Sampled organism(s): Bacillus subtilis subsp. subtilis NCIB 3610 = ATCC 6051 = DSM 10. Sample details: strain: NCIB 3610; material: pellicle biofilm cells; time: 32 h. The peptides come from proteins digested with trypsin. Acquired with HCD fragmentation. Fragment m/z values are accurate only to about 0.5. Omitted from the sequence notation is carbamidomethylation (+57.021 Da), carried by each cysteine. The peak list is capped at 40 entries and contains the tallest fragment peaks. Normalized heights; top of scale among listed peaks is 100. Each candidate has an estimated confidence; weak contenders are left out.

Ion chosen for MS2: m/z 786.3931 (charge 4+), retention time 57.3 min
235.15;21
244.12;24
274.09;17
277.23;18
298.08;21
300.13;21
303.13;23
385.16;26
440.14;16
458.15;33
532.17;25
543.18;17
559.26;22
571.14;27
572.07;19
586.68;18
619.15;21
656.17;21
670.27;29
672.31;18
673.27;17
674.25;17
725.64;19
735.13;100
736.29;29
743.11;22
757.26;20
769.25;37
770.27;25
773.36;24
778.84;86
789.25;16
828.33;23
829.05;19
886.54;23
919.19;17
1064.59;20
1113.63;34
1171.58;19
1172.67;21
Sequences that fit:
1. MMGEGIAVEPSSGEIVSPAEGEVIQIFHTK (highly likely)
Precursor error: +2.2 ppm | Explained intensity: 39% | Backbone bonds with an ion: 9 of 29 | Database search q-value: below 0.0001 | Source protein: Phosphotransferase enzyme IIA component PtsA (ptsA, P50829) | Position in protein: 43-72 | Species: Bacillus subtilis | Precursor neutral mass: 3141.543 Da | Residues whose order the peaks leave open: M1-I6, A7-V8, E9-P10, S11-V16, P18-E20, G21-I24, Q25-I26, H28-K30
Peak identities:
ion	m/z
y3	385.16
y4	532.17
y6	773.36
y10	1171.58
y13++	735.13
y14++	778.84
y20++	1064.59
b6	619.15
b8	789.25
b7-H2O	672.31
b17-H2O++	829.05
y7 or b18++	886.54